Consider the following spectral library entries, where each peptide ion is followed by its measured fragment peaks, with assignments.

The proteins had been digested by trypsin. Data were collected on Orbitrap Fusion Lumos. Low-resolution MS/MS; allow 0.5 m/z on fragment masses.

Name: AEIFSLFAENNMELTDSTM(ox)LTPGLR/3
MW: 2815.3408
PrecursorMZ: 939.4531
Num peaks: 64
120.11 25 imm. F
136.08 12
173.21 12 y3++ or a2
175.17 17 y1
183.21 11
185.04 12
197.05 11
201.09 36 b2
202.14 12
215.17 9
227.16 9
233.10 12
243.20 11
246.12 10
261.08 14
288.16 13 y2
314.15 23 b3
315.21 13
330.18 16
343.20 11
348.18 11
356.23 14
374.17 11
383.15 22
384.11 14
401.12 10
425.26 15 y4-NH3
426.22 11
433.23 11 a4
442.26 100 y4
443.24 51
444.32 22
445.22 9
461.30 11 b4
462.11 10
488.33 10
496.24 15
516.18 11
530.25 16 b5-H2O
543.28 37 y5
544.30 15 y5 iso1
545.39 12
548.24 10 b5
560.45 12
602.33 13
616.29 12
617.27 11
643.39 14
656.31 22 y6
657.29 13
661.37 13 b6
662.40 11
669.80 9
707.08 10
740.33 14
741.28 10
787.27 13
803.46 11 y7
861.39 10 b8-H2O
904.57 10 y8 or b16-H2O++
906.41 10
916.57 10
927.59 14
991.32 10
Posterior probability: 90%
Next best: AEIFSLFAENNM(ox)ELTDSTMLTPGLR: 5%; AEIFSLFAENNM(ox)ELTDSTMLTPGIR: 5%

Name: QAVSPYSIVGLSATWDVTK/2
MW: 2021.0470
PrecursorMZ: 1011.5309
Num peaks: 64
120.18 55
130.14 24 y1-NH3
136.22 48 imm. Y
147.22 26 y1
155.15 26
157.10 25
172.13 46 a2
182.19 36
183.08 34
185.20 51
187.18 25
199.30 39
200.10 91 b2
201.15 34
227.14 34
231.24 29
233.24 49
248.23 33 y2
261.19 27
268.28 25
281.16 32 b3-H2O
282.17 45 b3-NH3
284.15 26
286.21 26
299.24 100 b3
300.20 31
312.17 24
330.16 57
347.30 35 y3
348.26 45
350.27 27
351.24 32
360.25 28
368.22 51 b4-H2O
369.18 49
386.25 45 b4
403.20 31
404.25 33
417.20 32
443.22 33
461.27 29
462.35 35 y4
578.33 42
589.29 34
601.39 25
629.30 25 b6-NH3
648.36 39 y5
649.28 26
698.33 28
702.39 37
711.91 24
820.48 26 y7
892.42 25
907.45 54 y8
908.48 44
948.42 53
959.48 23
1003.13 32
1005.30 27
1020.47 33 y9
1077.50 70 y10
1078.56 65
1176.58 44 y11
1177.67 39 y11 iso1
Posterior probability: 99%

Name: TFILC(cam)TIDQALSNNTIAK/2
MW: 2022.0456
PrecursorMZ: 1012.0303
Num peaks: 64
101.16 22
120.09 29 imm. F
129.22 17
136.06 18
147.11 18 y1
159.19 21
175.08 22
185.21 19
187.05 31
204.24 16
218.27 27 y2
221.18 43 a2
230.14 33
233.20 19
244.25 17
249.10 100 b2
250.18 17
258.11 58
259.22 20
261.20 28
262.12 21
284.11 19
288.33 19
298.17 16
299.13 20
300.20 16
315.28 21
331.17 19 y3
332.18 23
357.20 17
362.20 79 b3
363.17 29
374.13 20
386.29 18
387.24 18
401.24 21
405.30 16
427.27 17
447.25 20 a4
475.22 27 b4
476.40 19
498.28 16
544.24 17
660.35 21 y6
718.38 18 b6-H2O
740.48 22
746.46 16
747.39 40 y7
748.41 29
816.42 22
817.50 16
860.46 35 y8
861.43 16 y8 iso1
862.65 21
921.08 21
931.51 22 y9
932.46 28
1003.52 20
1028.49 38
1029.43 35
1059.58 17 y10
1144.41 16
1174.61 20 y11
1175.61 32
Posterior probability: 99%

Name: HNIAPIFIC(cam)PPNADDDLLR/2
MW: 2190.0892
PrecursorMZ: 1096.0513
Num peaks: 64
110.13 81
120.12 18 imm. F
129.14 40
130.17 17
147.11 20
157.15 14 y1-H2O
159.11 16
175.12 30 y1
199.26 14
207.15 15
211.26 17
228.18 19
235.17 33 b2-NH3
248.26 14
252.13 100 b2
253.11 23
272.15 31
288.16 19 y2
299.26 15
300.23 16
302.27 14
327.24 15
337.32 17
347.20 49 b3-H2O
348.25 22
358.19 15
359.23 16
365.24 67 b3
366.17 29
385.38 16
391.21 14
400.25 15
401.34 27 y3
419.34 18
429.32 16
436.25 92 b4
437.22 42
458.20 21
471.27 59
488.22 16
496.29 16
504.32 21
506.31 15
511.24 15
516.32 37 y4
517.36 16 y4 iso1
529.28 17
535.27 14
557.27 24
631.31 25 y5
632.48 16
633.41 14
646.48 15 b6
756.45 17
793.48 14 b7
794.35 14
893.63 18
906.33 15
1023.18 16
1066.80 16
1088.01 20
1125.54 28 y10
1126.53 31
1127.56 17
Posterior probability: 99%